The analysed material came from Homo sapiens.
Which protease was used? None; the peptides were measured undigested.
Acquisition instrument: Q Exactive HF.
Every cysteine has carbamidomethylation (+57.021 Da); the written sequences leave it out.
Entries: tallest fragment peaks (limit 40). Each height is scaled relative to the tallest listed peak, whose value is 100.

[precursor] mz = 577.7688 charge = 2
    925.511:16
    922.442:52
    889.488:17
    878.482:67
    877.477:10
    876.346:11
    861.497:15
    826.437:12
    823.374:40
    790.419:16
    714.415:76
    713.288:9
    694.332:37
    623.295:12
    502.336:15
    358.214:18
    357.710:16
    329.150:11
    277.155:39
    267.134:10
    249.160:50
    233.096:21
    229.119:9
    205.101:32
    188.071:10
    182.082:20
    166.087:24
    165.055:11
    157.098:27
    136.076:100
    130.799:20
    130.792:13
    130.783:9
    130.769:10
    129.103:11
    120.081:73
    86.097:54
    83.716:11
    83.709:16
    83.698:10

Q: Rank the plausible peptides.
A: TMVEAFDRW (99%)

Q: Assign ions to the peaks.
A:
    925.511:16 [?]
    922.442:52 [y7+]
    889.488:17 [?]
    878.482:67 [?]
    877.477:10 [?]
    876.346:11 [?]
    861.497:15 [?]
    826.437:12 [?]
    823.374:40 [y6+]
    790.419:16 [?]
    714.415:76 [?]
    713.288:9 [?]
    694.332:37 [y5+]
    623.295:12 [y4+]
    502.336:15 [?]
    358.214:18 [?]
    357.710:16 [?]
    329.150:11 [?]
    277.155:39 [?]
    267.134:10 [?]
    249.160:50 [?]
    233.096:21 [b2+]
    229.119:9 [?]
    205.101:32 [?]
    188.071:10 [?]
    182.082:20 [?]
    166.087:24 [?]
    165.055:11 [?]
    157.098:27 [?]
    136.076:100 [?]
    130.799:20 [?]
    130.792:13 [?]
    130.783:9 [?]
    130.769:10 [?]
    129.103:11 [?]
    120.081:73 [immonium F]
    86.097:54 [?]
    83.716:11 [?]
    83.709:16 [?]
    83.698:10 [?]

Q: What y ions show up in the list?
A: y4, y5, y6 and y7.